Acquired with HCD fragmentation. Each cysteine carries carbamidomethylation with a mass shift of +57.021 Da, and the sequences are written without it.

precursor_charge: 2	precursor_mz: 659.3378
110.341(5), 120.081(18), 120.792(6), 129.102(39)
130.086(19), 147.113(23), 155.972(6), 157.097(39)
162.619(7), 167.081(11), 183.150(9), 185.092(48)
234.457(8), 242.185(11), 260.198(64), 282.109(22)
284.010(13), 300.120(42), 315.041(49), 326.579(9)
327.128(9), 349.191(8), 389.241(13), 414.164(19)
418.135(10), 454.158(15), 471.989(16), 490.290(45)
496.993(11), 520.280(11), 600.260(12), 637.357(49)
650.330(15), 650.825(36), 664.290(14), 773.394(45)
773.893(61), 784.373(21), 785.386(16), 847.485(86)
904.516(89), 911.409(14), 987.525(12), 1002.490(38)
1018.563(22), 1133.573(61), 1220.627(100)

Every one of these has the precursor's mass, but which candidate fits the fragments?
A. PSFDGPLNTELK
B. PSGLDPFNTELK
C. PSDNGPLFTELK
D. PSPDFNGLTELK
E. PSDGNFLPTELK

Best fit: C

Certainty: very high
Identified fragments: 147.113 = y1; 260.198 = y2; 389.241 = y3; 490.290 = y4; 637.357 = y5; 847.485 = y7; 904.516 = y8; 1018.563 = y9; 1133.573 = y10; 1220.627 = y11; 185.092 = b2; 300.120 = b3; 414.164 = b4; 129.102 = y1-H2O; 130.086 = y1-NH3; 242.185 = y2-H2O; 167.081 = b2-H2O; 282.109 = b3-H2O; 454.158 = b5-NH3; 664.290 = b7-NH3; 157.097 = a2; 650.330 = p-H2O(2+); 650.825 = p-NH3(2+); 120.081 = imm. F